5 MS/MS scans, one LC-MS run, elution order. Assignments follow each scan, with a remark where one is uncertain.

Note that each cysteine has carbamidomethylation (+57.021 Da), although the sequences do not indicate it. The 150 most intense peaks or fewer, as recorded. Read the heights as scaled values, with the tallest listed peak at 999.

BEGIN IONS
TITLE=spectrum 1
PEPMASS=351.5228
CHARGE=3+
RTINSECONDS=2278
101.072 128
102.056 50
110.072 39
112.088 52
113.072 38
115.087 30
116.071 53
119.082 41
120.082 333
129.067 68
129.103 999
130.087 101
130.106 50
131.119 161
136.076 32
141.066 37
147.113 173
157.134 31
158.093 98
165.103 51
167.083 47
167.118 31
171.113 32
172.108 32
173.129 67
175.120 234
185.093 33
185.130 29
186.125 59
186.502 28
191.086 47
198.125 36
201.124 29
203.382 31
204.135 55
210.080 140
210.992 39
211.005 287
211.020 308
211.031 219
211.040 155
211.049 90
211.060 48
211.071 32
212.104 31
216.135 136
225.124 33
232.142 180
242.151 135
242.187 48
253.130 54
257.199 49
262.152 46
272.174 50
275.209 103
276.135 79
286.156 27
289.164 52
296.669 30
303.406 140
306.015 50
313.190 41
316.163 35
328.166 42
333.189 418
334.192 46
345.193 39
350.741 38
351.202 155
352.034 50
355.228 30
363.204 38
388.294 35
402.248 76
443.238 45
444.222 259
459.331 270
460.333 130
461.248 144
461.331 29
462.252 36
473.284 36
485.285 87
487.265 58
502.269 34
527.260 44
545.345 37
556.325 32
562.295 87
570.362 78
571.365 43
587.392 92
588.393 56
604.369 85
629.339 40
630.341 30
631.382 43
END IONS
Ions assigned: 175.120 y1 +R, 232.142 y2 +G, 333.189 y3 +T, 461.248 y4 +Q, 562.295 y5 +T, 216.135 b2 +SK, 363.204 b3 +F, 158.093 y1-NH3, 316.163 y3-NH3, 443.238 y4-H2O, 444.222 y4-NH3, 198.125 b2-H2O, 345.193 b3-H2O, 101.072 immonium Q, 112.088 immonium R-NH3, 120.082 immonium F, 334.192 y3 isotope, 462.252 y4 isotope
First choice: SKFQTQTGR (0.99)
Bonds covered: 7 of 8; Residues whose order the peaks leave open: S1-K2

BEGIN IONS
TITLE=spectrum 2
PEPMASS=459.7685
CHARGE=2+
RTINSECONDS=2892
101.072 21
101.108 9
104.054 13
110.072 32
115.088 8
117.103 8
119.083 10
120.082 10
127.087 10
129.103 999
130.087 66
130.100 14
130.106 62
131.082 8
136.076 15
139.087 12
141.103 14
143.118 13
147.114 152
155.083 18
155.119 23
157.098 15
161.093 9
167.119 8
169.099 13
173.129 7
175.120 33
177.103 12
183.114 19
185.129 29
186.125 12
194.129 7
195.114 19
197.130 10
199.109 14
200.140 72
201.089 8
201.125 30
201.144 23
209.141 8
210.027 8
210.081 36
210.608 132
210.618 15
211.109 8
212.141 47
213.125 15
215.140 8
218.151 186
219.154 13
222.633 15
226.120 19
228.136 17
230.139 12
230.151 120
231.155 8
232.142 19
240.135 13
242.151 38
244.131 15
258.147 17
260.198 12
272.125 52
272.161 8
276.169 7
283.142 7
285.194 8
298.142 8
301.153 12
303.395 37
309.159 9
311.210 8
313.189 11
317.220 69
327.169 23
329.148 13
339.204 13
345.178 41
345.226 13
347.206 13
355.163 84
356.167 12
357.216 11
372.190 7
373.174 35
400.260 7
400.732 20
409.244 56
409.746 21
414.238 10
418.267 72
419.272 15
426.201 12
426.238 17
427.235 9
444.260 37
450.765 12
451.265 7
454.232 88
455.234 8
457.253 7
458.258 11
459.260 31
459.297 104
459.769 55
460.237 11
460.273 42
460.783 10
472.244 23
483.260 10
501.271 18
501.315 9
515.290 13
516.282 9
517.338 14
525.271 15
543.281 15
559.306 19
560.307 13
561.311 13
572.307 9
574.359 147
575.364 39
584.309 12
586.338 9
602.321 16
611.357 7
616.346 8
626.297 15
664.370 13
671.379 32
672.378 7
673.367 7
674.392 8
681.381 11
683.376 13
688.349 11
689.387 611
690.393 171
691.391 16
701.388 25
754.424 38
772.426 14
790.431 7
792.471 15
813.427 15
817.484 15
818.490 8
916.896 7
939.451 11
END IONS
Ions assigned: nothing assigned
First choice: unassigned

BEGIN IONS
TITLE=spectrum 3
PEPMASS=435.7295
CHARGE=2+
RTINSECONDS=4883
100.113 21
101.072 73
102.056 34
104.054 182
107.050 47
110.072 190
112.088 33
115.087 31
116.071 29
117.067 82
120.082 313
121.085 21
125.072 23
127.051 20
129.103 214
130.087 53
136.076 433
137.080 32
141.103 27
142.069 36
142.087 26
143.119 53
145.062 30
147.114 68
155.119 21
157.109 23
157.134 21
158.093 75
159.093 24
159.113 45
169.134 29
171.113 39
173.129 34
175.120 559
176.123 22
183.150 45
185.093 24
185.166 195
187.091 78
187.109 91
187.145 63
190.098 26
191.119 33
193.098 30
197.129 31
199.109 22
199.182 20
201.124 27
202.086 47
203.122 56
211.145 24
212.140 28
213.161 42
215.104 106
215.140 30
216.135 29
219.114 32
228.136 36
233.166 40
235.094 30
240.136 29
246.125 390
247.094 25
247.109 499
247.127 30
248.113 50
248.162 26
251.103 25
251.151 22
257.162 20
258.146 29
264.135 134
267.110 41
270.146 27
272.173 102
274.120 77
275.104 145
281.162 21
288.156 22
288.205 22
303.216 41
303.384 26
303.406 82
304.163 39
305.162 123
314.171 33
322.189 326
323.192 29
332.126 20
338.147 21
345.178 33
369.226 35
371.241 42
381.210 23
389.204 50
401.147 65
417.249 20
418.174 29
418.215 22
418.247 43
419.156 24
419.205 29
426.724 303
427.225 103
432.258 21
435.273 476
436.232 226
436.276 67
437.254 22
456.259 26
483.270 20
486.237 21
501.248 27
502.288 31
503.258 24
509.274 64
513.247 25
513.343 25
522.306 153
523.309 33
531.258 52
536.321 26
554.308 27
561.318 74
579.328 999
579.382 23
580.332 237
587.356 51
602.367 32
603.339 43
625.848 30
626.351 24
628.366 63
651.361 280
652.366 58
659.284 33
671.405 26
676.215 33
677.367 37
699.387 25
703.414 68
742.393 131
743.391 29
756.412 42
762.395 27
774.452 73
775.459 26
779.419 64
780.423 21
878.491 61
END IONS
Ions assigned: 175.120 y1 +R, 322.189 y2 +F, 522.306 y4 +SI, 579.328 y5 +G, 742.393 y6 +Y, 157.109 y1-H2O, 158.093 y1-NH3, 305.162 y2-NH3, 418.247 y3-NH3, 561.318 y5-H2O, 281.162 y5-H2O++, 274.120 b2-H2O, 275.104 b2-NH3, 332.126 b3-NH3, 418.174 b4-H2O, 419.156 b4-NH3, 531.258 b5-H2O, 101.072 a1, 264.135 a2, 426.724 p-H2O++, 117.067 internal GS-CO, 127.051 internal GS-H2O, 145.062 internal GS, 173.129 internal SI-CO, 201.124 internal SI, 240.136 internal GSI-H2O, 258.146 internal GSI, 112.088 immonium R-NH3, 120.082 immonium F, 136.076 immonium Y, 121.085 immonium F isotope, 137.080 immonium Y isotope, 176.123 y1 isotope, 323.192 y2 isotope, 427.225 p-H2O++ isotope, 523.309 y4 isotope, 580.332 y5 isotope, 743.391 y6 isotope
First choice: QYGSIFR (0.90)
Bonds covered: 5 of 6; Residues whose order the peaks leave open: S4-I5

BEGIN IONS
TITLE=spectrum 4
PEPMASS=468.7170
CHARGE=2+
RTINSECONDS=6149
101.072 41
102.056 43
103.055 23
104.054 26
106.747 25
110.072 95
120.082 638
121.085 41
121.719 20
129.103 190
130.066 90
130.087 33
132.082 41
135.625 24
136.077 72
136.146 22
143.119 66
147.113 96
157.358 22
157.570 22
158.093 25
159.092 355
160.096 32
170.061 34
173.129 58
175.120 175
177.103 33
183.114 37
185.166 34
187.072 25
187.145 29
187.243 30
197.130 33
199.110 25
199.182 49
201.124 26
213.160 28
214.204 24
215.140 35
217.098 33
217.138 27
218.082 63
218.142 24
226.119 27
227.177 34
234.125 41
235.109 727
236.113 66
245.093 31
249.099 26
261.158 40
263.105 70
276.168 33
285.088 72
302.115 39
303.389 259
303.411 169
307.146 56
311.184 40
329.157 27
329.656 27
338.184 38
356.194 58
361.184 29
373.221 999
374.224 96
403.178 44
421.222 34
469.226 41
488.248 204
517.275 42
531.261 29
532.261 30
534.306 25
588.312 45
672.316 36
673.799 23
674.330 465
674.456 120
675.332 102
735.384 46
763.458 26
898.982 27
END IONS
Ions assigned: nothing assigned
First choice: no confident match

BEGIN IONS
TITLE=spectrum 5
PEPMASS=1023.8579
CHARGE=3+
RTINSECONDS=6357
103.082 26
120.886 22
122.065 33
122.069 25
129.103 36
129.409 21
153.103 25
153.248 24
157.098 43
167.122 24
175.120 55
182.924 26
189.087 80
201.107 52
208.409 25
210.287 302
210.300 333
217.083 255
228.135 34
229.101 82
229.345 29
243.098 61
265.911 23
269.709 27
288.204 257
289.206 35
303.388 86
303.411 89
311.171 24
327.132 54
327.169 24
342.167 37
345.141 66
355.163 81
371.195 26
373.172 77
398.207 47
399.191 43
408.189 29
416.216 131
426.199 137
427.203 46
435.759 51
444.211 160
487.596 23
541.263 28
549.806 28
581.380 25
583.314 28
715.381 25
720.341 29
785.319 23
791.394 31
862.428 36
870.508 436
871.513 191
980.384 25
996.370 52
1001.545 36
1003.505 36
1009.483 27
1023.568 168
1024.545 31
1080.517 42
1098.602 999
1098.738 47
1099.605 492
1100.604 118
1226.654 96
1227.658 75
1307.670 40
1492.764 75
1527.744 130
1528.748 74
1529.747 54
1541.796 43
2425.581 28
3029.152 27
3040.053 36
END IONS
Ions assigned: nothing assigned
First choice: no peptide assigned

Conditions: The sample is from Drosophila melanogaster. enzyme=trypsin. Note that fragmentation was by HCD.